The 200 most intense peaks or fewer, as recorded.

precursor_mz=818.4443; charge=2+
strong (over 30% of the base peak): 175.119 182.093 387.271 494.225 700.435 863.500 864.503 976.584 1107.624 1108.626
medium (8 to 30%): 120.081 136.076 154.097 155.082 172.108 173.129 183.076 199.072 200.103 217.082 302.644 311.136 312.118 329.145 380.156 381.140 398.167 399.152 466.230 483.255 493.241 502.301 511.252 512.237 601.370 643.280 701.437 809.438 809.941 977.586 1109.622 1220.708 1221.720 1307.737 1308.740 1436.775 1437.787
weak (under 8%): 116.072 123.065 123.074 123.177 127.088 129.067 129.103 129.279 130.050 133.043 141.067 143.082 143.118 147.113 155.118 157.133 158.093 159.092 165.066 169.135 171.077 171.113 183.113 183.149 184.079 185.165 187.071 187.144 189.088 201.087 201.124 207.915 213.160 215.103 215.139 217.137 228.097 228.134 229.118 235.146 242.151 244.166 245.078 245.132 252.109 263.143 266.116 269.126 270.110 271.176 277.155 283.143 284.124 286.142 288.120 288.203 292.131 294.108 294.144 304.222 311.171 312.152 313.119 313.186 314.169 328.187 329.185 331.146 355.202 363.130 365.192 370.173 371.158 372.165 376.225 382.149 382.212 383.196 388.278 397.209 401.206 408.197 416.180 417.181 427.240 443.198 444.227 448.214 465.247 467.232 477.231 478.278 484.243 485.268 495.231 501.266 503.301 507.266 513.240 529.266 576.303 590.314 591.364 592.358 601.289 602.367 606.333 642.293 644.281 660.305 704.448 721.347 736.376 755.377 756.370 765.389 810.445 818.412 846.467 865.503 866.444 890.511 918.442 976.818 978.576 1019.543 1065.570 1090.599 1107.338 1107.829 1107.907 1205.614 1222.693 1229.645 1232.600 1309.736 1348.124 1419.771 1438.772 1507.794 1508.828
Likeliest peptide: QAESIMLYVVDVIR 0.99
Molecular formula: C73H122N18O22S | Calculated mass: 1634.8702 Da | Precursor mass error: +2.4 ppm | Matched intensity: 70% | Bond coverage: 12 of 13 | Source protein: Tegumental antigen (EmuJ_001001800, A0A068YBZ5) | Taxon: Echinococcus multilocularis | Precursor neutral mass: 1634.874 Da | Stretches of unproven order: Q1-A2
Interpreted peaks:
175.12  y_1
288.20  y_2
387.27  y_3
502.30  y_4
601.37  y_5
700.44  y_6
863.50  y_7
976.58  y_8
1107.62  y_9
1220.71  y_10
1307.74  y_11
1436.78  y_12
200.10  b_2
329.15  b_3
416.18  b_4
529.27  b_5
660.31  b_6
158.09  y_1-NH3
271.18  y_2-NH3
485.27  y_4-NH3
846.47  y_7-NH3
1090.60  y_9-NH3
182.09  b_2-H2O
183.08  b_2-NH3
311.14  b_3-H2O
312.12  b_3-NH3
398.17  b_4-H2O
399.15  b_4-NH3
511.25  b_5-H2O
512.24  b_5-NH3
642.29  b_6-H2O
643.28  b_6-NH3
755.38  b_7-H2O
918.44  b_8-H2O
172.11  a_2
501.27  a_5
809.44  precursor-H2O++
173.13  internal SI-CO
183.11  internal SI-H2O
185.17  internal VI-CO
189.09  internal ES-CO
199.07  internal ES-H2O
201.09  internal AE
201.12  internal SI
213.16  internal VI
215.10  internal VD
217.08  internal ES
217.14  internal IM-CO
245.13  internal IM
270.11  internal AES-H2O
277.16  internal LY
288.12  internal AES
314.17  internal VVD
328.19  internal DVI
376.23  internal LYV
401.21  internal AESI
408.20  internal MLY
477.23  internal YVVD
507.27  internal MLYV
136.08  imm Y
184.08  b_2-NH3 13C
313.12  b_3-NH3 13C
388.28  y_3 13C
417.18  b_4 13C
503.30  y_4 13C
513.24  b_5-NH3 13C
644.28  b_6-NH3 13C
701.44  y_6 13C
809.94  precursor-H2O++ 13C
810.45  precursor-H2O++ 13C2
864.50  y_7 13C
865.50  y_7 13C2
977.59  y_8 13C
1108.63  y_9 13C
1109.62  y_9 13C2
1221.72  y_10 13C
1308.74  y_11 13C
1309.74  y_11 13C2
1437.79  y_12 13C

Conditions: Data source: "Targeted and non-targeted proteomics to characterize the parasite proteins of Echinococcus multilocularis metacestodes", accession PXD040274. The analysed material came from Echinococcus multilocularis. The sample: material: metacestode vesicle tissue; method: nanoLC C18, Q Exactive, data-dependent label-free. The peptides result from digestion with trypsin. Acquired with HCD fragmentation.